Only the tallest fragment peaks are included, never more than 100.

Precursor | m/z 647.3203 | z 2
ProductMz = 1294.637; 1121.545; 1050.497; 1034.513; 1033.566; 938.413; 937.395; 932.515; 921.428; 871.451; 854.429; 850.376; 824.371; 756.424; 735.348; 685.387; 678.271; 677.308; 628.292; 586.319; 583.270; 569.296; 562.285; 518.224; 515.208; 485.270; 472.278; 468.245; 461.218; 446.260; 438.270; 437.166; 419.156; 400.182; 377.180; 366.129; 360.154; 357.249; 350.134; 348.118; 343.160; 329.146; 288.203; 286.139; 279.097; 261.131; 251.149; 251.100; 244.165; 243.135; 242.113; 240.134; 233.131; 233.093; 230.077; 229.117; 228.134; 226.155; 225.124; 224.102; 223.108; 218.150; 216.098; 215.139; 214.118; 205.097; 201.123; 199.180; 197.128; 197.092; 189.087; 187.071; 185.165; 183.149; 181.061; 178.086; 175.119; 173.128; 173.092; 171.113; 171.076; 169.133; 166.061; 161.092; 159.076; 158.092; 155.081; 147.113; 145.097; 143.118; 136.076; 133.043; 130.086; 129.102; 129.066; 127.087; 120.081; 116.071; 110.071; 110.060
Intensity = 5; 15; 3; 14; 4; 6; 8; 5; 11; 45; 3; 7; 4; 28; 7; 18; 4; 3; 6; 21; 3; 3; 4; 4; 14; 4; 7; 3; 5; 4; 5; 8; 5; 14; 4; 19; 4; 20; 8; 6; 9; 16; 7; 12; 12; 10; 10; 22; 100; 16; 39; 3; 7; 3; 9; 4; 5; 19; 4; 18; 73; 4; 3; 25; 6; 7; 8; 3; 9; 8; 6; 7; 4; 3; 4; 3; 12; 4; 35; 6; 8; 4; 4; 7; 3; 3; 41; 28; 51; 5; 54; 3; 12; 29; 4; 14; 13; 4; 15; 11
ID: ATSYDAVNDLPK
P(correct): 0.99
Molecular formula: C56H88N14O21
Error: +0.9 ppm
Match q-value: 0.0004
Protein match: Nuclear pore complex protein Nup98-Nup96 (LOC118280944, A0A9R0F2A6)
Location: 1206-1217
Organism: Spodoptera frugiperda
Neutral mass: 1292.626 Da
Peak annotations:
244.165  y2
223.108  internal-SY-CO
136.076  Imm-Y
145.097  a2
871.451  y8
155.081  b2-H2O
242.113  b3-H2O
173.092  b2
129.102  y1-H2O
756.424  y7
147.113  y1
251.100  internal-SY
586.319  y5
357.249  y3
226.155  y2-H2O
366.129  internal-SYD
685.387  y6
329.146  internal-VND
1121.545  y10
1034.513  y9
400.182  internal-DAVN
286.139  internal-DAV
130.086  y1-NH3
279.097  internal-YD
343.160  internal-NDL
230.077  internal-ND
437.166  internal-SYDA
171.076  internal-TS-H2O
201.123  internal-DL-CO
937.395  b9
350.134  internal-YDA
161.092  internal-TS-CO
472.278  y4
187.071  internal-DA
348.118  internal-SYD-H2O
171.113  internal-AV
189.087  internal-TS
214.118  internal-VN
143.118  internal-AV-CO
229.117  internal-DL
854.429  y8-NH3
159.076  internal-DA-CO
233.093  internal-SY-H2O
569.296  y5-NH3

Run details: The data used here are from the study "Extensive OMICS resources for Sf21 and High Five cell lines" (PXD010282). The study covers Spodoptera frugiperda and Trichoplusia ni. Sample details: strain: Sf21; material: cells; extract: tryptic peptides, high pH reversed-phase prefractionated; method: MaxQuant Andromeda peak list, HCD FTMS. Peptides were generated by digestion with trypsin. Fragments with a clear isotope pattern were recalculated as singly charged ions.